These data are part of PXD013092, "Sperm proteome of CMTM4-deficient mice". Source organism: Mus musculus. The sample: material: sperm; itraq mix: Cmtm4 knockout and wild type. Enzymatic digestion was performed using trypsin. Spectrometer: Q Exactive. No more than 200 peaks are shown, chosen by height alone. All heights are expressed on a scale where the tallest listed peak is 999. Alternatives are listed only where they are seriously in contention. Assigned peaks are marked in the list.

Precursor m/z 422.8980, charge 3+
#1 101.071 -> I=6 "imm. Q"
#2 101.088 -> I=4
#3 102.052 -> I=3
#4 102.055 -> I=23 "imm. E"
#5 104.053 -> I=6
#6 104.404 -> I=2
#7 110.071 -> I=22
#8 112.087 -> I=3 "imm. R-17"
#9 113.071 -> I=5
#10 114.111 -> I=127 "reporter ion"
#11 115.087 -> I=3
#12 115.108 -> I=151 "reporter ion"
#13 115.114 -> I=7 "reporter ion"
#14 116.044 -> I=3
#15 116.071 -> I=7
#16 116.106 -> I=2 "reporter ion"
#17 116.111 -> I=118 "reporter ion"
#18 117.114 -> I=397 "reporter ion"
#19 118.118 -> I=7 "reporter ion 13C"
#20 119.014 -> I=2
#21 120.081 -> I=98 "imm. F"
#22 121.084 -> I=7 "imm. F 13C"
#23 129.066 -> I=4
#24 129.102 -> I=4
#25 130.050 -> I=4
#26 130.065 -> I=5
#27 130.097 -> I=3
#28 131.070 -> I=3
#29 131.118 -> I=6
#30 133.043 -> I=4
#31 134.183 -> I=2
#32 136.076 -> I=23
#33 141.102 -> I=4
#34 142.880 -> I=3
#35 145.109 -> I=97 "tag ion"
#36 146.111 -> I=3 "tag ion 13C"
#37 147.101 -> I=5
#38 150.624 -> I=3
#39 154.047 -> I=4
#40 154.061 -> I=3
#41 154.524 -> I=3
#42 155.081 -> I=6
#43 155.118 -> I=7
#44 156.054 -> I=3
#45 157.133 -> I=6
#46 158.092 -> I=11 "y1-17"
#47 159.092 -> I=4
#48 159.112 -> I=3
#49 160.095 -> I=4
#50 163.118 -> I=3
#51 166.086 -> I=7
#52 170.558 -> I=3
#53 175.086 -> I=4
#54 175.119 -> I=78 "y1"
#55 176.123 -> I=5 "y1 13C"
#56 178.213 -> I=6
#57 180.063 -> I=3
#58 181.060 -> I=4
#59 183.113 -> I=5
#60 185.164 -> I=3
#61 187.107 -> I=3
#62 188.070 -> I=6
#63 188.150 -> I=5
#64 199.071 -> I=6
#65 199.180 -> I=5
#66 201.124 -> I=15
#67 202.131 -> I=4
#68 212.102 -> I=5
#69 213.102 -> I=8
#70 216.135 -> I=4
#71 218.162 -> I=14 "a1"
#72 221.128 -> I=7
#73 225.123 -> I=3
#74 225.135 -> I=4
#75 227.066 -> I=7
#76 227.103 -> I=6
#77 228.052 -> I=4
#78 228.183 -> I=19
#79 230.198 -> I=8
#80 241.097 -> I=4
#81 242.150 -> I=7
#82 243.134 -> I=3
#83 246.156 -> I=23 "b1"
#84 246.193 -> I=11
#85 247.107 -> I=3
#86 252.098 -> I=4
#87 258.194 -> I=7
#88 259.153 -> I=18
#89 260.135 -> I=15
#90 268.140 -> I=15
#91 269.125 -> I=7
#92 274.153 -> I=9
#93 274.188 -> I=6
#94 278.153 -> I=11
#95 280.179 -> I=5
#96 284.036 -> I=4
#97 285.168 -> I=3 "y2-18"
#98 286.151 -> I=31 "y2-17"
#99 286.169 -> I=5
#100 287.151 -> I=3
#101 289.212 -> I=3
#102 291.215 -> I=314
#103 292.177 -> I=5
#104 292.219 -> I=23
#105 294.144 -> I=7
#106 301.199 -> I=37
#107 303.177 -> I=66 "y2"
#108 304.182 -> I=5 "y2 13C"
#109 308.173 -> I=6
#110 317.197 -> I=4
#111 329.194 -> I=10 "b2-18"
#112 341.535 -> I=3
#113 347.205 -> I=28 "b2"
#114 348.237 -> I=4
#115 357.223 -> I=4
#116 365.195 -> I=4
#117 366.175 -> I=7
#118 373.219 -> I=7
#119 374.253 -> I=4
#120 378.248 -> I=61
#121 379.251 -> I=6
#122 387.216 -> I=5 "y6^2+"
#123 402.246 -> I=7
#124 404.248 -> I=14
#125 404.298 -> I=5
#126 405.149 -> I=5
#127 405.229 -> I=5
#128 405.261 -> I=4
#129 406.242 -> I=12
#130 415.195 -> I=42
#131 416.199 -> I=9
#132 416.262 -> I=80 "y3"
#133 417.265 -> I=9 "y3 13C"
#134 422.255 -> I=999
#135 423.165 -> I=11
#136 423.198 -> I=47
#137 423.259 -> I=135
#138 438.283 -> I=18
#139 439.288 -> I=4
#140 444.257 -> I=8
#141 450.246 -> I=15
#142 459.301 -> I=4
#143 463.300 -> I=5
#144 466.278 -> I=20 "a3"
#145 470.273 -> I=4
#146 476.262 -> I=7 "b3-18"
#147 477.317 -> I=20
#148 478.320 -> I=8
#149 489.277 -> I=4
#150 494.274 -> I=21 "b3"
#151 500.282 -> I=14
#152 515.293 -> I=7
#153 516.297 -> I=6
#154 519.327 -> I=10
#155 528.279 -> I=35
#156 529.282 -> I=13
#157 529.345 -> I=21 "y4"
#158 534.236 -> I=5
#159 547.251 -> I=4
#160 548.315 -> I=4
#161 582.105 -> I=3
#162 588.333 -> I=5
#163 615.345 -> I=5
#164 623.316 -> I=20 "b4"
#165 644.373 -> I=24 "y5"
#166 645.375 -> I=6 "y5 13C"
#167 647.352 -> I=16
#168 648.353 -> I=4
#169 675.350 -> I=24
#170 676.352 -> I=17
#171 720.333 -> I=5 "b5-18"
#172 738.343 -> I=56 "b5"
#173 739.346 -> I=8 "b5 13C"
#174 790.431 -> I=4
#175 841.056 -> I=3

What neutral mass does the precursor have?
1265.672 Da. Working: subtract the proton mass 1.00728 from the m/z, then multiply by 3.

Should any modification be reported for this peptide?
Yes. Reportable: an iTRAQ 4-plex tag on the N-terminus.

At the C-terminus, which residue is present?
Arginine, written R.

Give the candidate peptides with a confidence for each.
1. [iTRAQ4plex]-TTFEDLIQR (0.99)